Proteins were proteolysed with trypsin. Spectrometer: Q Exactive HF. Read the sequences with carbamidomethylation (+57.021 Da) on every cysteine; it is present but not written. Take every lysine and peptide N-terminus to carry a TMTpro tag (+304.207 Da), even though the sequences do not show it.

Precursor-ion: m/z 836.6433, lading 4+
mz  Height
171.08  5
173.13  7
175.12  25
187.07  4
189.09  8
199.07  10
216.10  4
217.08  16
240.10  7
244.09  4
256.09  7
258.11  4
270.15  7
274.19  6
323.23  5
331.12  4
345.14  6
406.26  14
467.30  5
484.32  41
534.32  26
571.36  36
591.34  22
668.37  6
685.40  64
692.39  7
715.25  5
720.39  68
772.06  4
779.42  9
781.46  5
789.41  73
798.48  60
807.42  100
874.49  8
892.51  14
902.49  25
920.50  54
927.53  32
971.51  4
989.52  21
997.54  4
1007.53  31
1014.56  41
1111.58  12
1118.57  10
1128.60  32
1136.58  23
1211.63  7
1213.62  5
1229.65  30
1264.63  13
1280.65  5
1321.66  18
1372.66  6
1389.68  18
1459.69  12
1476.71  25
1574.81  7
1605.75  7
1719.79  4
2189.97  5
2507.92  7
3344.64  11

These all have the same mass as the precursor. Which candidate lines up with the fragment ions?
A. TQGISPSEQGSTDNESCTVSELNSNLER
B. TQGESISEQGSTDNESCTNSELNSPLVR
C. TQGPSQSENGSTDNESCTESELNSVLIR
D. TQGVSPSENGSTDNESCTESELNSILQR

B. Series b and y, matched ions: 4 for A, 24 for B, 4 for C and 5 for D.

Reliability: 0.99
Fragment matches:
175.12: y1
274.19: y2
484.32: y4
571.36: y5
685.40: y6
798.48: y7
927.53: y8
1014.56: y9
1128.60: y10
1229.65: y11
1389.68: y12
1476.71: y13
1605.75: y14
1719.79: y15
406.26: b1
534.32: b2
591.34: b3
720.39: b4
807.42: b5
920.50: b6
1007.53: b7
1136.58: b8
1264.63: b9
1321.66: b10
467.30: y4-17
668.37: y6-17
781.46: y7-17
997.54: y9-17
1111.58: y10-17
1211.63: y11-18
1372.66: y12-17
1459.69: y13-17
2189.97: y20-18
789.41: b5-18
902.49: b6-18
989.52: b7-18
1118.57: b8-18
692.39: a4
779.42: a5
892.51: a6
171.08: int(ST-18)
187.07: int(GE)
189.09: int(ST)
199.07: int(ES-18)
216.10: int(TN)
217.08: int(ES)
240.10: int(EQ-18)
244.09: int(NE)
258.11: int(EQ)
331.12: int(TDN)
345.14: int(SEQ)